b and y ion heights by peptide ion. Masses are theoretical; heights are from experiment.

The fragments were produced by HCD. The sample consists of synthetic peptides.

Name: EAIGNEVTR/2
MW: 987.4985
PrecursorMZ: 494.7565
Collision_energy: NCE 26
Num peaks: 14
175.119 4 y1
201.087 19 b2
276.167 12 y2
309.664 2 y5^2
314.171 3 b3
338.175 2 y6^2
375.235 13 y3
394.717 29 y7^2
430.235 1 y8^2
504.278 17 y4
618.321 19 y5
675.342 100 y6
788.426 24 y7
859.463 2 y8

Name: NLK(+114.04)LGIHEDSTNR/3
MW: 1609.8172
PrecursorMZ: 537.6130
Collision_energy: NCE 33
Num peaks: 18
175.119 7 y1
228.134 13 b2
390.210 3 y3
429.689 65 y7^2
470.272 13 b3
477.242 26 y4
486.231 6 y8^2
514.741 50 y9^2
571.283 89 y10^2
583.356 3 b4
592.269 31 y5
692.352 100 y11^2
721.311 55 y6
748.894 15 y12^2
858.370 42 y7
971.454 4 y8
1028.476 25 y9
1141.560 9 y10

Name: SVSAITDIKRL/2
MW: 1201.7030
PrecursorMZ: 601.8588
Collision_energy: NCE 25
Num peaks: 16
187.108 19 b2
274.140 10 b3
288.203 5 y2
345.177 19 b4
429.774 5 y7^2
458.261 10 b5
465.293 14 y8^2
508.809 100 y9^2
529.382 10 y4
536.311 14 b10^2
558.343 5 y10^2
644.409 14 y5
745.457 62 y6
858.541 24 y7
929.578 10 y8
1016.610 52 y9

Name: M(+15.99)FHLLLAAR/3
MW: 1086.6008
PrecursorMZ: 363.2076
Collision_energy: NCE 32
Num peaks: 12
159.100 1 y3^2
175.119 49 y1
215.642 2 y4^2
246.156 26 y2
317.193 100 y3
397.256 2 y7^2
430.277 78 y4
432.170 29 b3
543.361 14 y5
545.254 11 b4
656.445 8 y6
658.338 4 b5

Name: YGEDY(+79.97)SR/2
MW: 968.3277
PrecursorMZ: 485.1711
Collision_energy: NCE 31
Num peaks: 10
175.119 3 y1
221.092 21 b2
262.151 6 y2
350.135 3 b3
403.639 1 y6^2
465.162 1 b4
505.181 17 y3
620.208 33 y4
749.250 16 y5
806.272 100 y6

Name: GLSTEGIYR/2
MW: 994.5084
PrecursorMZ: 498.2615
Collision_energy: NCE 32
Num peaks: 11
171.113 23 b2
175.119 9 y1
258.145 6 b3
338.182 12 y2
369.693 2 y6^2
451.266 4 y3
488.235 1 b5
508.288 57 y4
637.330 43 y5
738.378 32 y6
825.410 100 y7

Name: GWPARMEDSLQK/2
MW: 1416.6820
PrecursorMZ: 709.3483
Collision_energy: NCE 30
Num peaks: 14
147.113 76 y1
244.108 35 b2
275.171 33 y2
388.255 8 y3
475.287 42 y4
572.266 7 b10^2
587.798 100 y10^2
590.314 7 y5
680.838 8 y11^2
943.409 65 b8
1030.441 14 b9
1143.525 71 b10
1174.589 45 y10
1271.584 65 b11

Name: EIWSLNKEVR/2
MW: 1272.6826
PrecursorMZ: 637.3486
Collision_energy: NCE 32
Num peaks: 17
175.119 14 y1
243.134 17 b2
274.187 40 y2
323.188 1 y5^2
379.730 5 y6^2
403.230 9 y3
423.246 22 y7^2
429.213 5 b3
516.285 94 y8^2
531.325 12 y4
572.827 16 y9^2
629.329 3 b5
645.368 46 y5
758.452 38 y6
845.484 100 y7
1000.510 7 b8
1031.563 93 y8

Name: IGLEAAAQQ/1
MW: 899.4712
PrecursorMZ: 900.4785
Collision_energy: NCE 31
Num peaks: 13
147.076 45 y1
171.113 57 b2
275.135 72 y2
284.197 32 b3
346.172 36 y3
413.239 34 b4
417.209 34 y4
484.277 57 b5
488.246 19 y5
555.314 100 b6
617.289 11 y6
626.351 66 b7
754.409 40 b8

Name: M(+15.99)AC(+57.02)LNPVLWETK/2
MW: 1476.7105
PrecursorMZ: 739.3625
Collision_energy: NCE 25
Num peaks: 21
147.113 4 y1
219.080 25 b2
248.160 15 y2
377.203 20 y3
379.110 49 b3
492.194 15 b4
563.282 37 y4
606.237 26 b5
630.326 9 y10^2
676.366 22 y5
703.290 2 b6
775.435 3 y6
802.359 7 b7
872.488 100 y7
915.443 12 b8
986.531 55 y8
1099.615 36 y9
1101.522 8 b9
1230.565 4 b10
1259.645 37 y10
1330.682 7 y11

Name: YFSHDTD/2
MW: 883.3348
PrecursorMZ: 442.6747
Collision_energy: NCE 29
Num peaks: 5
134.045 24 y1
235.092 12 y2
487.178 95 y4
574.210 96 y5
721.279 100 y6

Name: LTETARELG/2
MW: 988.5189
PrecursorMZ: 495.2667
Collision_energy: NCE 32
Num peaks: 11
189.123 2 y2
215.139 19 b2
401.209 4 b7^2
438.725 2 y8^2
474.267 6 y4
545.304 18 y5
646.352 59 y6
672.367 4 b6
775.394 100 y7
801.410 9 b7
876.442 69 y8

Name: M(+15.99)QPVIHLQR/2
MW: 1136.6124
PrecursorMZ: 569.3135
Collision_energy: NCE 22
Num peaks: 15
175.119 6 y1
276.101 56 b2
303.178 4 y2
373.154 2 b3
416.262 6 y3
431.767 27 y7^2
472.222 7 b4
553.320 20 y4
585.307 10 b5
666.405 9 y5
722.365 4 b6
765.473 3 y6
835.449 4 b7
862.526 100 y7
963.508 3 b8